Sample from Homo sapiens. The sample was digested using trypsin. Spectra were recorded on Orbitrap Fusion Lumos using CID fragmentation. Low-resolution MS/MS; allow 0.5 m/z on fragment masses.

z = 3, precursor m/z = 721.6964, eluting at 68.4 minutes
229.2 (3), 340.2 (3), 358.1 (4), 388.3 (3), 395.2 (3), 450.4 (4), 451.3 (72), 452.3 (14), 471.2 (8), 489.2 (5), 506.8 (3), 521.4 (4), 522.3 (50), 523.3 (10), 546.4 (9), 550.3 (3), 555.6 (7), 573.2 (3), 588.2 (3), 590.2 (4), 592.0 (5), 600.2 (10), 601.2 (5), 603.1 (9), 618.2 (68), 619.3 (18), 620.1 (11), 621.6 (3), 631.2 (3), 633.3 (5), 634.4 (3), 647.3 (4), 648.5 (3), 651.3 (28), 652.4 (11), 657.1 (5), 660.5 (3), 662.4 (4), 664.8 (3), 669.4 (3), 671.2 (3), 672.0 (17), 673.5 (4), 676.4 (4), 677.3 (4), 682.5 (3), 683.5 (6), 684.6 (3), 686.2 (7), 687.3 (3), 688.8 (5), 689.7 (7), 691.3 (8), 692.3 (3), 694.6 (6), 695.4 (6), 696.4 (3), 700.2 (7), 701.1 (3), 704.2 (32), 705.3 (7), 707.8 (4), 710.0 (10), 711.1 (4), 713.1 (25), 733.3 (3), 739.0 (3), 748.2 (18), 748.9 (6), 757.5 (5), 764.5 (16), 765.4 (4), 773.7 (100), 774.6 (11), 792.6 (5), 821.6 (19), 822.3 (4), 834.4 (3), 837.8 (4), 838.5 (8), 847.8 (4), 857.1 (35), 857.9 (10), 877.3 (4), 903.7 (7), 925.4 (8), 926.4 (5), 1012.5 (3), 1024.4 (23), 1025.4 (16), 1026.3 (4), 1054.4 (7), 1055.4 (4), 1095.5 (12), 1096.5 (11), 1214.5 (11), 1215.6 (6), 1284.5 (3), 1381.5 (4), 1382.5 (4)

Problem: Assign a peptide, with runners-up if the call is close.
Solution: EEVMEPPLEEESLEAK[TMTpro] (confidence 0.99)

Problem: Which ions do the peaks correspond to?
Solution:
* 358.1 = b3
* 451.3 = y1
* 452.3 = y1 isotope
* 471.2 = b4-H2O
* 489.2 = b4
* 522.3 = y2
* 523.3 = y2 isotope
* 600.2 = b5-H2O
* 601.2 = b5-H2O isotope
* 618.2 = b5
* 619.3 = b5 isotope
* 651.3 = y3
* 652.4 = y3 isotope
* 676.4 = y9++
* 691.3 = b12-H2O++
* 764.5 = y4
* 765.4 = y4 isotope
* 773.7 = y11++
* 821.6 = b14++
* 857.1 = b15++
* 903.7 = y13++
* 925.4 = b8
* 926.4 = b8 isotope
* 1054.4 = b9
* 1055.4 = b9 isotope

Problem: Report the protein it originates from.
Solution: Nestin (NES, P48681), residues 1117 to 1132.

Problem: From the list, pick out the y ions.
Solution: y1, y2, y3, y4, y9, y11 and y13.

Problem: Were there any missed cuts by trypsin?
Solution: It has none.

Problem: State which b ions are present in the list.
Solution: b3, b4, b5, b8, b9, b14 and b15.